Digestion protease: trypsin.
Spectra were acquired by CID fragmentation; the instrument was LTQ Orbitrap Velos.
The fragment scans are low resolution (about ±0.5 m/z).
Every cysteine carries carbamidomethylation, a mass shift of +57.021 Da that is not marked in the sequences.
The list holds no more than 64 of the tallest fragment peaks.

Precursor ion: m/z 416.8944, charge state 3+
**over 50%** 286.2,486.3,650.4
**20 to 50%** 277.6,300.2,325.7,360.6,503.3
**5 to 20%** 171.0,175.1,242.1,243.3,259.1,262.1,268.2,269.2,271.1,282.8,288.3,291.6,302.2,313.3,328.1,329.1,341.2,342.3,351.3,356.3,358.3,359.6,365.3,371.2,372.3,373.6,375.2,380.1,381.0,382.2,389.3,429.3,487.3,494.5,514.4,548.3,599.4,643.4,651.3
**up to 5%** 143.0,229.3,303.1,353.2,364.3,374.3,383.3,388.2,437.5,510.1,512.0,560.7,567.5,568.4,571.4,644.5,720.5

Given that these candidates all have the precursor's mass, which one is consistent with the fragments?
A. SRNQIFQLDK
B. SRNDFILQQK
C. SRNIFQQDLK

Answer: A (SRNQIFQLDK). Counting the matched b and y ions gives 14 for A, 4 for B and 6 for C.

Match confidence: 99%
Assignments: 262.1 y2 +DK, 375.2 y3 +L, 503.3 y4 +Q, 650.4 y5 +F, 325.7 y5^2, 382.2 y6^2 +I, 486.3 b4, 599.4 b5 +I, 300.2 b5^2, 341.2 b3-NH3, 487.3 b4 M+1, 651.3 y5 M+1